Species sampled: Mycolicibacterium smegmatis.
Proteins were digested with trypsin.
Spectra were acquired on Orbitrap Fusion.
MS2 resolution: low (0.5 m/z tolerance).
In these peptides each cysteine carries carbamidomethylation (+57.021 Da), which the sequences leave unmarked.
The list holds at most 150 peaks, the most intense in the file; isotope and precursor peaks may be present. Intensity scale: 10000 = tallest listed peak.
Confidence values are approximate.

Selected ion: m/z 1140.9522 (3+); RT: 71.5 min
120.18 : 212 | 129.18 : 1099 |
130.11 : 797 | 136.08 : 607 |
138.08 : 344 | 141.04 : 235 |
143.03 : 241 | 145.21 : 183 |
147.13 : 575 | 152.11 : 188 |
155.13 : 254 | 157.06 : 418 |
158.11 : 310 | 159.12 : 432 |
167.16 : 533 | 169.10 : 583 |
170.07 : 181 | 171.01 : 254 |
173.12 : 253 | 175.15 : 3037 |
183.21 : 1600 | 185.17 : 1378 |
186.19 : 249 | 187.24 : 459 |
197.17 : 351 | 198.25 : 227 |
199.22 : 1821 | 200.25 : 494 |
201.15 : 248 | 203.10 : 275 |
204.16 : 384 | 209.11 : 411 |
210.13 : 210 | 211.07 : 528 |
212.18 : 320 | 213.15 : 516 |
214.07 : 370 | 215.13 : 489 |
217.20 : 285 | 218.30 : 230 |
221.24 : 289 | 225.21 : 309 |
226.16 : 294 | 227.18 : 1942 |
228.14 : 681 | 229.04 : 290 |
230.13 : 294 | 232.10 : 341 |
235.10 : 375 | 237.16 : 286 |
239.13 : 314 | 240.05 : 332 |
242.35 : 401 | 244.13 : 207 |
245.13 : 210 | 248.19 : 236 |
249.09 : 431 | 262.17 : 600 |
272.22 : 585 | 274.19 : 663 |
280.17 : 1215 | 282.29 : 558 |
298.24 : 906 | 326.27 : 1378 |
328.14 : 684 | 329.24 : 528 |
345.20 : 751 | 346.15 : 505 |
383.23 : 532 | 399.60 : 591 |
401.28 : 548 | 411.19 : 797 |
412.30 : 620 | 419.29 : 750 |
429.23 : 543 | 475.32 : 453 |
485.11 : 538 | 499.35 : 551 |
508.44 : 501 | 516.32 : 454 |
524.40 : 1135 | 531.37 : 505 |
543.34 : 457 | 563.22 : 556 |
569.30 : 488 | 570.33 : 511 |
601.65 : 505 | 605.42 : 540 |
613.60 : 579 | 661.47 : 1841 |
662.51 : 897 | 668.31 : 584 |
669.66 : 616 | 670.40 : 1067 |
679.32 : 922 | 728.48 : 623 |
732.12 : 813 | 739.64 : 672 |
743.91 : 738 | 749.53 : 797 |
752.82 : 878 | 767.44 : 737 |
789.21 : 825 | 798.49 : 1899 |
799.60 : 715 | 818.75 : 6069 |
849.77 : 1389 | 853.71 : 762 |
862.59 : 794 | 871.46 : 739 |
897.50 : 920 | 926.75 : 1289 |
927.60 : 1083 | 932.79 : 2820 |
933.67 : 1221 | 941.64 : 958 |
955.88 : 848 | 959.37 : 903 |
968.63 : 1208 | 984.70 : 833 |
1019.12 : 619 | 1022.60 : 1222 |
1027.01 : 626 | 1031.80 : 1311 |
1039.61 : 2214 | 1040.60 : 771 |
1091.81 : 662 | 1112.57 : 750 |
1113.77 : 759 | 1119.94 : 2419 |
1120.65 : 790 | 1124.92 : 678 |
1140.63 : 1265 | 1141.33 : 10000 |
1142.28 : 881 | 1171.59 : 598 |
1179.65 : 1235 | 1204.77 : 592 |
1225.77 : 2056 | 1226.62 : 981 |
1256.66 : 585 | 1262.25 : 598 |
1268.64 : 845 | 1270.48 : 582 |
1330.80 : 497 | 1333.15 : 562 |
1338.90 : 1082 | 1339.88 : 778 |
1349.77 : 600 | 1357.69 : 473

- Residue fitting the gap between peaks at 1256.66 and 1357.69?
  The difference is 101.03, which corresponds to threonine (T), residue mass 101.05.

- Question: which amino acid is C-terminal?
  Arginine, written R.

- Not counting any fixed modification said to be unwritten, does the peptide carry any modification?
  Yes, as follows: oxidation on M13.

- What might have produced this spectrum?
  IIVLSDRESNETM[+15.9949]APIPSLLSVAAVHHHLVR
Conf.: secure, 99%

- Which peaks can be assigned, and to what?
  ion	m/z
y1	175.15
y2	274.19
y4	524.40
y5	661.47
y6	798.49
y7	897.50
y8	968.63
y9	1039.61
y11	1225.77
y12	1338.90
y15^2	818.75
y18^2	959.37
y22^2	1204.77
b2	227.18
b3	326.27
b11	1256.66
b12	1357.69
y9-NH3	1022.60
y10-H2O	1120.65
b5-H2O	508.44
a2	199.22
y5 iso1	662.51
y6 iso1	799.60
y9 iso1	1040.60
y11 iso1	1226.62
y12 iso1	1339.88

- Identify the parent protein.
  Ferredoxin-dependent glutamate synthase 1 (MSMEG_6459, A0R684), residues 641 to 671; it is shared, with other genes numbering 1.